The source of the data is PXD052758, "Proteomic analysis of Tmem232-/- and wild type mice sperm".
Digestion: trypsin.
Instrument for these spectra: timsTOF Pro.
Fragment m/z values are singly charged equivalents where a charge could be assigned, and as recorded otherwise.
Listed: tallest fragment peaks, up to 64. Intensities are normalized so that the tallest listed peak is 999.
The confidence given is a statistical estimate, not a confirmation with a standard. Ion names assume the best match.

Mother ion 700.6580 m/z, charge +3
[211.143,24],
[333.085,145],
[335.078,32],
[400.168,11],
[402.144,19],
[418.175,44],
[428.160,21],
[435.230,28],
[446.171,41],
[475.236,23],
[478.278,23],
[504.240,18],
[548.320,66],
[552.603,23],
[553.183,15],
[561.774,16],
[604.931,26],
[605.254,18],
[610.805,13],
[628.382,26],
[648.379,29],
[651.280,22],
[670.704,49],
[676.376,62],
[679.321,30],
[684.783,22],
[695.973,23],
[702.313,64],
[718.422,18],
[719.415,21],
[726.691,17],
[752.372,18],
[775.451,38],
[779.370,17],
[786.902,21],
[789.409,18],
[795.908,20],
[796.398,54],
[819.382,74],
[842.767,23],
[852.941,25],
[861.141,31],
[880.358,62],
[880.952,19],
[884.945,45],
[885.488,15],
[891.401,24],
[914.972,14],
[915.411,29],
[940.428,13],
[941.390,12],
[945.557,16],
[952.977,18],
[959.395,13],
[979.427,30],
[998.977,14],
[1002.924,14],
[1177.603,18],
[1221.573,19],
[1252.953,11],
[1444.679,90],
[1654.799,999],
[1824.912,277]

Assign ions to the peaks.
y5 651.280, y8 880.358, y9 979.427, y12 2+ 679.321, y13 1444.679, y14 2+ 779.370, y15 1654.799, y17 1824.912, b3 333.085, b4 446.171, b11 2+ 610.805, y15-NH3 2+ 819.382, b4-H2O 428.160, a4 418.175, internal IP 211.143, internal HLQV 478.278, internal PLSHL 548.320, internal PLSHLQ 676.376

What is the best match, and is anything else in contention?
DC[Carbamidomethyl]GIPLSHLQVDGGM[Oxidation]TNNR (0.99)

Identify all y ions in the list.
y5, y8, y9, y12, y13, y14, y15 and y17.